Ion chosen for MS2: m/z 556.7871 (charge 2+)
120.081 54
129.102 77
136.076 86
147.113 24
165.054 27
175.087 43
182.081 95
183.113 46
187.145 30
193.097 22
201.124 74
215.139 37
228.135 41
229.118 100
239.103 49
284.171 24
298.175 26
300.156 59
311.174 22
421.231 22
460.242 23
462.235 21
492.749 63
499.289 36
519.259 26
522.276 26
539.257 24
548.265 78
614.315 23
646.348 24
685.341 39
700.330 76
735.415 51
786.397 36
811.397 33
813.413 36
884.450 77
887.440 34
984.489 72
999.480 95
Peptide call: IDALKADFGY (confidence 0.99)
Calculated mass: 1111.5550 Da
Precursor mass error: +4.2 ppm
Cleavages seen: 6 of 9
Order not fixed by the main ion series: K5-F8
Assignments:
| m/z | ion |
|---|---|
| 182.08 | y1 |
| 239.10 | y2 |
| 700.33 | y6 |
| 813.41 | y7 |
| 884.45 | y8 |
| 999.48 | y9 |
| 229.12 | b2 |
| 300.16 | b3 |
| 298.18 | b6-NH3 2+ |
| 201.12 | a2 |
| 462.24 | int KADF |
| 120.08 | imm(F) |
| 136.08 | imm(Y) |

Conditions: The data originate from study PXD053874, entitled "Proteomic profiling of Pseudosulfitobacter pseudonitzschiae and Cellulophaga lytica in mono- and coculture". The study covers Cellulophaga lytica and Pseudosulfitobacter pseudonitzschiae. Sample details: material: cells from agar colonies; medium: RMAR agar (1.2% agar). Digestion: trypsin. Mass spectrometer Orbitrap Exploris 480, fragmentation HCD.